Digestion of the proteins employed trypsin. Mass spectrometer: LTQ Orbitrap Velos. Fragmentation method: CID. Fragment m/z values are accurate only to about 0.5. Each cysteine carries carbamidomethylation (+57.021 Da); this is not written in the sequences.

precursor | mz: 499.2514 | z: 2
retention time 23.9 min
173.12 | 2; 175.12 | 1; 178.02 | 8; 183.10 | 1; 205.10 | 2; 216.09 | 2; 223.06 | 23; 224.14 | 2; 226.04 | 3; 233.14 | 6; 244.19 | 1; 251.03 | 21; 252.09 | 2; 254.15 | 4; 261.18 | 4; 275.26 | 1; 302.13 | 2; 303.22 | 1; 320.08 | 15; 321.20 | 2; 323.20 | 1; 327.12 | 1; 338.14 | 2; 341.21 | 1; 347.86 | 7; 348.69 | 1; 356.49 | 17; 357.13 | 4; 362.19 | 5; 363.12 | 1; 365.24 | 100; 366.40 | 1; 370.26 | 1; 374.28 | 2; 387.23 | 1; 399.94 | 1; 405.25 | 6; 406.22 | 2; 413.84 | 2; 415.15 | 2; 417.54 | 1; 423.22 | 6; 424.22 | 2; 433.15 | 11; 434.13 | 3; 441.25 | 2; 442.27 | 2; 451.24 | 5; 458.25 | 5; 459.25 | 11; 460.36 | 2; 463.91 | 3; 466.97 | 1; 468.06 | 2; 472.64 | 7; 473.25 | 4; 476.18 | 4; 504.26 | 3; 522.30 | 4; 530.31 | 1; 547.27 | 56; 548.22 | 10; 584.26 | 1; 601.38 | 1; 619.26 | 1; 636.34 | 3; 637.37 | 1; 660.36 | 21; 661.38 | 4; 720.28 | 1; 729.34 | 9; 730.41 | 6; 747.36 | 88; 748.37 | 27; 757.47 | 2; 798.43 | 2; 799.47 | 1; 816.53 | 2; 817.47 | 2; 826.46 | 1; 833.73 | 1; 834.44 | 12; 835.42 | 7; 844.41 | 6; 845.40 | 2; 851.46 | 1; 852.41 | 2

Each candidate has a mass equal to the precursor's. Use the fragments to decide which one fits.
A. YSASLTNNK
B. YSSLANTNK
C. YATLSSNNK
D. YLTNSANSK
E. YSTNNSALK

B, which is YSSLANTNK. For the b and y ions, the match counts are 9 for A, 15 for B, 5 for C, 4 for D and 7 for E.

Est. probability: 99%
Peak labels: {"261.18": "y2", "362.19": "y3", "476.18": "y4", "547.27": "y5", "660.36": "y6", "747.36": "y7", "374.28": "y7^2+", "834.44": "y8", "251.03": "b2", "451.24": "b4", "522.30": "b5", "636.34": "b6", "458.25": "y4-18", "459.25": "y4-17", "729.34": "y7-18", "365.24": "y7-18^2+", "233.14": "b2-18", "320.08": "b3-18", "433.15": "b4-18", "504.26": "b5-18", "223.06": "a2", "423.22": "a4", "363.12": "y3 M+1", "434.13": "b4-18 M+1", "460.36": "y4-17 M+1", "548.22": "y5 M+1", "637.37": "b6 M+1", "661.38": "y6 M+1", "748.37": "y7 M+1", "835.42": "y8 M+1"}